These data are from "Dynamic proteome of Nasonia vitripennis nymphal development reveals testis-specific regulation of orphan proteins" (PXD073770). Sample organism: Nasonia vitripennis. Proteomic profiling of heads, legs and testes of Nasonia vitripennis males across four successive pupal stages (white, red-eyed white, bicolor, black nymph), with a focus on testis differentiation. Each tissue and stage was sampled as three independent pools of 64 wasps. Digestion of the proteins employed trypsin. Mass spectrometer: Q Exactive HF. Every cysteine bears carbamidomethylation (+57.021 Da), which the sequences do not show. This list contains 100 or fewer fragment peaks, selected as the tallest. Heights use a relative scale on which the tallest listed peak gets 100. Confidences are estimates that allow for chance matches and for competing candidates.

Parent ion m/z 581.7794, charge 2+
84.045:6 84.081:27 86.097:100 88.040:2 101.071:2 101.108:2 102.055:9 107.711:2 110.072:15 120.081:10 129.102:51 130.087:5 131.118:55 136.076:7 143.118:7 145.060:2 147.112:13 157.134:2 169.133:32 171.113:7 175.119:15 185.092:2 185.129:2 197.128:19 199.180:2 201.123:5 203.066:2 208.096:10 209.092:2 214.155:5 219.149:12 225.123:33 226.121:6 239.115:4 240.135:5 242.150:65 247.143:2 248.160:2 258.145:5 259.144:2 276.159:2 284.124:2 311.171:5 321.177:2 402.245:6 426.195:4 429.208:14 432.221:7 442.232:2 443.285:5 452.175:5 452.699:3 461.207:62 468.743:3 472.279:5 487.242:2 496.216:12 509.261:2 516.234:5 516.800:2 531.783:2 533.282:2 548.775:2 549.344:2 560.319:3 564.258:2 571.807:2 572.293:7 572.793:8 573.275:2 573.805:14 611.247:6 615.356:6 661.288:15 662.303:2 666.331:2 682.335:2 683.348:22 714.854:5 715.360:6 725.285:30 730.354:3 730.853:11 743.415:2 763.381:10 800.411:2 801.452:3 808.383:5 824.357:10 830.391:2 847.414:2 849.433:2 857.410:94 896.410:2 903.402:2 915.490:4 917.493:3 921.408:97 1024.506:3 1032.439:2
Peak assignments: 175.119 = y1+, 496.216 = y4+, 611.247 = y5+, 725.285 = y6+, 824.357 = y7+, 921.408 = y8+, 461.207 = y8++, 242.150 = b2+, 432.221 = y4-CH4SO+, 661.288 = y6-CH4SO+, 857.410 = y8-CH4SO+, 903.402 = y8-H2O+, 429.208 = y8-CH4SO++, 452.699 = y8-NH3++, 1032.439 = y9-NH3+, 516.234 = y9-H2O++, 225.123 = b2-NH3+, 214.155 = a2+, 169.133 = internal PV-CO, 197.128 = internal PV, 203.066 = internal DS, 311.171 = internal PVN, 426.195 = internal PVND, 84.045 = immonium Q-NH3, 86.097 = immonium L/I, 88.040 = immonium D, 101.071 = immonium Q
Putative IDs:
- LQPVNDSSM(ox)R (very high)
Chemical formula: C46H79N15O18S
Calculated monoisotopic mass: 1161.5448 Da
Mass error: -0.5 ppm
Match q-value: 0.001
Measured neutral mass: 1161.544 Da